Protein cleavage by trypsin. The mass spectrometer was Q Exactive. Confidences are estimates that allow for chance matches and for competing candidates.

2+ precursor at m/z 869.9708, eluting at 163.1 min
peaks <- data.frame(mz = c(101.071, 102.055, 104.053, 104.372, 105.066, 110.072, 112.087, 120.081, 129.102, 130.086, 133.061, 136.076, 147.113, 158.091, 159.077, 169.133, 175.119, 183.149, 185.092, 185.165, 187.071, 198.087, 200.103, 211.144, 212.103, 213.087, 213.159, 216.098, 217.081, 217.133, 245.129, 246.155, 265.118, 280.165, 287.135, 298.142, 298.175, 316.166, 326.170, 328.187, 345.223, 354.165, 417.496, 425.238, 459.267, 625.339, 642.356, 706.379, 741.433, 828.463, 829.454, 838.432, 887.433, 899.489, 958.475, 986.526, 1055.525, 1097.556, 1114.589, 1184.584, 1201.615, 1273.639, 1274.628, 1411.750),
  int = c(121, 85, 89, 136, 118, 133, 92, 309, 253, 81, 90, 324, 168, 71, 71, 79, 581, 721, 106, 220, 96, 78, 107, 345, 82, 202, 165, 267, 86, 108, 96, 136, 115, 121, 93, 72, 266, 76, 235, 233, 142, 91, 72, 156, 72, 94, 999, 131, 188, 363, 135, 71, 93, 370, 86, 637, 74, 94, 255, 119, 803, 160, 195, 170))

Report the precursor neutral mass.
It comes to 1737.927 Da, via (m/z − 1.00728) × 2.

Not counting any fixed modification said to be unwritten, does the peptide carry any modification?
No modification to report.

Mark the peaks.
175.12 is y_1+; 246.16 is y_2+; 345.22 is y_3+; 642.36 is y_6+; 828.46 is y_8+; 899.49 is y_9+; 986.53 is y_10+; 1114.59 is y_11+; 1201.62 is y_12+; 1411.75 is y_14+; 706.38 is y_14++; 213.16 is b_2+; 328.19 is b_3+; 425.24 is b_4+; 158.09 is y_1-NH3+; 1097.56 is y_11-NH3+; 1184.58 is y_12-NH3+; 185.17 is a_2+; 159.08 is int SA; 183.15 is int PI-CO; 185.09 is int DP-CO; 198.09 is int SQ-H2O; 211.14 is int PI; 213.09 is int DP; 216.10 is int SQ; 280.17 is int PIS-H2O; 287.14 is int QSA; 298.14 is int PAE; 298.18 is int PIS; 326.17 is int LDP; 101.07 is imm Q; 102.06 is imm E; 112.09 is imm R-NH3

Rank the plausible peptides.
VLDPISQSASVPAEVAR
Reliability: firm

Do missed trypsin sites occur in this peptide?
None.

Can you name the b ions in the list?
b2, b3 and b4.

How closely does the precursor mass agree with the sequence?
Compared with the calculated m/z (869.9703), the error amounts to +0.5 ppm.

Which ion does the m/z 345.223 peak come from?
The signal at m/z 345.223 corresponds to y_3+, namely the last 3 residues (VAR), charge 1+.